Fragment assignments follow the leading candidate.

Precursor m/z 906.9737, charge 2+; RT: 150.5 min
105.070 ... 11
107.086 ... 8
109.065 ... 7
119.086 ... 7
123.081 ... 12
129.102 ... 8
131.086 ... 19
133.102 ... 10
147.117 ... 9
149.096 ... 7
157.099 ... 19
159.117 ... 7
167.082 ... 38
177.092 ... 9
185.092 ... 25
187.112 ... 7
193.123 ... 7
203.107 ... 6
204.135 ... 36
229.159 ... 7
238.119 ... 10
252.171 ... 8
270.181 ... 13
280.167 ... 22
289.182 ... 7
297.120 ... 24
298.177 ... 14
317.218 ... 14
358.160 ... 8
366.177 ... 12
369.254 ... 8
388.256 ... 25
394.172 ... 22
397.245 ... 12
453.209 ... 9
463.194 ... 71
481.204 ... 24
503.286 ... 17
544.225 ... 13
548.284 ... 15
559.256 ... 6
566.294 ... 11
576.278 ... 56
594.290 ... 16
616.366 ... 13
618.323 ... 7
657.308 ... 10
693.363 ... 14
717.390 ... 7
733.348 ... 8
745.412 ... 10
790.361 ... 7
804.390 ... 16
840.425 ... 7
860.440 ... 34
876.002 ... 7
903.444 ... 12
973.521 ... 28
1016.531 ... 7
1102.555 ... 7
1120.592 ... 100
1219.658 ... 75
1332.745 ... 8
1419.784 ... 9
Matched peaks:
129.102	y1-H2O
157.099	internal PS-CO
167.082	internal PS-H2O
185.092	internal PS
204.135	y2
280.167	internal PSI-H2O
297.120	b3
298.177	internal PSI
317.218	y3
358.160	internal IDE
366.177	a4
388.256	y4
394.172	b4
397.245	internal PSIV
453.209	a5
463.194	b5-H2O
481.204	b5
503.286	y5
566.294	a6
576.278	b6-H2O
594.290	b6
616.366	y6
693.363	b7
745.412	y7
840.425	b8
860.440	y8
973.521	y9
1120.592	y10
1219.658	y11
1332.745	y12
1419.784	y13
Match: [-18.0106]-ENAPSIVFIDEIDAIGK 75%

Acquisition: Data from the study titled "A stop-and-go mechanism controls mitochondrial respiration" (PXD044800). Sample origin: Saccharomyces cerevisiae. Proteolytic enzyme: trypsin. The instrument was Orbitrap Exploris 480.